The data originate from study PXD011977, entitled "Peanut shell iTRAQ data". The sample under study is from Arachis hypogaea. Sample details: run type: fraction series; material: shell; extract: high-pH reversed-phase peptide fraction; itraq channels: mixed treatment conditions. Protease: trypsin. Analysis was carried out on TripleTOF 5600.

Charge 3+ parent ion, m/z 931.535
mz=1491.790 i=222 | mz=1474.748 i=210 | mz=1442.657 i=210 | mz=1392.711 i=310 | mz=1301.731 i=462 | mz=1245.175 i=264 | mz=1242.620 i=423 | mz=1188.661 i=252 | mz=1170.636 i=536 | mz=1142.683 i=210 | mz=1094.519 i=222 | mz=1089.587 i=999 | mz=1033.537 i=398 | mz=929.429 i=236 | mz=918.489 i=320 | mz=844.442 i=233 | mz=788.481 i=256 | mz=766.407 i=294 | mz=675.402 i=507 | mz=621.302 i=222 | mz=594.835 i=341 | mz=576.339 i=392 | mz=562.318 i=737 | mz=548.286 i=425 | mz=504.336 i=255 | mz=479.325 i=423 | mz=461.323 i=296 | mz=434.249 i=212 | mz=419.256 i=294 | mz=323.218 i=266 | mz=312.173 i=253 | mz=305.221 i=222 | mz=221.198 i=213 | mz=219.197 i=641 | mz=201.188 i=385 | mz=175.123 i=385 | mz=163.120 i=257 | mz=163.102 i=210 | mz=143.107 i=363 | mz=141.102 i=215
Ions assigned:
1392.711 y10
1491.790 y11 +V
419.256 b1 +[+304.2054]-N
1188.661 b8
594.835 b8 2+
1301.731 b9 +I
1474.748 y11-NH3
504.336 a2
Candidate: [+304.2054]-NIRMANLAIVC[+57.0215]SHTVNGVSK[+304.2054] - 60%; else [+304.2054]-QEEK[+304.2054]AINASLPM[+15.9949]VVDRLVR - 10%
Different peptides fit this precursor.
Neutral mass: 2791.583 Da